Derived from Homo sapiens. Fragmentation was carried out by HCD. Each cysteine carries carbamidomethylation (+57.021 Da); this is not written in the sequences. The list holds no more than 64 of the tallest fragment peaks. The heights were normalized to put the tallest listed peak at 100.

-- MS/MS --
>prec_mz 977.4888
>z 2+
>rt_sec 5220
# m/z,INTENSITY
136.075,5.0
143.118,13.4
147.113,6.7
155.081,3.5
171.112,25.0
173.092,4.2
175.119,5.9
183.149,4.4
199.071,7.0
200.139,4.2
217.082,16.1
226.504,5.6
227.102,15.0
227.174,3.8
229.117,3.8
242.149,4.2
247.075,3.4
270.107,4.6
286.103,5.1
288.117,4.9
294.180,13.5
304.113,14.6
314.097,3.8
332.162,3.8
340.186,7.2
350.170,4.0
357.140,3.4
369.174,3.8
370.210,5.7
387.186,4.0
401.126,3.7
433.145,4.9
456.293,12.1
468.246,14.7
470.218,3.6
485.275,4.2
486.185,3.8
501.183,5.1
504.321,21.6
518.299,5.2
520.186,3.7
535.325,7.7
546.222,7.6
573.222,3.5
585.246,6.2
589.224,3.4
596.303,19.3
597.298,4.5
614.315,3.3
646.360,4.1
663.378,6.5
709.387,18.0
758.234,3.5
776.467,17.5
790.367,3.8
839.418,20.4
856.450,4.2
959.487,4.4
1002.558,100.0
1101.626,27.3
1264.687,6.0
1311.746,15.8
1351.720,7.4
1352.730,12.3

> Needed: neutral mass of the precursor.
1952.963 Da, from (m/z − 1.00728) × 2.

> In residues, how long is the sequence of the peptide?
Residue count: 17.

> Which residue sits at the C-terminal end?
Lysine (K).

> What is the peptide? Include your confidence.
VATDSESYVPELQQLFK - 0.99

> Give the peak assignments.
mz,ion
147.113,y1 +K
294.180,y2 +F
535.325,y4 +QL
663.378,y5 +Q
776.467,y6 +L
1002.558,y8 +PE
1101.626,y9 +V
1264.687,y10 +Y
1351.720,y11 +S
171.112,b2 +VA
387.186,b4 +TD
518.299,y4-NH3
646.360,y5-NH3
369.174,b4-H2O
585.246,b6-H2O
143.118,a2
155.081,int(AT-H2O)
173.092,int(AT)
199.071,int(TD-H2O)
217.082,int(TD)
227.102,int(PE)
242.149,int(LQ)
270.107,int(ATD-H2O)
286.103,int(TDS-H2O)
288.117,int(ATD)
304.113,int(TDS)
332.162,int(SYV-H2O)
340.186,int(PEL)
350.170,int(SYV)
370.210,int(LQQ)
468.246,int(PELQ)
596.303,int(PELQQ)
709.387,int(PELQQL)
136.075,Y immonium

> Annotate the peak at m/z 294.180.
The peak at m/z 294.180 is assigned to y2, which represents the last 2 residues (FK), charge 1+.

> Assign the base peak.
m/z 1002.558 is identified as y8, representing the last 8 residues (PELQQLFK), charge 1+.

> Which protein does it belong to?
GDP-fucose protein O-fucosyltransferase 1 (POFUT1, Q9H488), residues 308 to 324.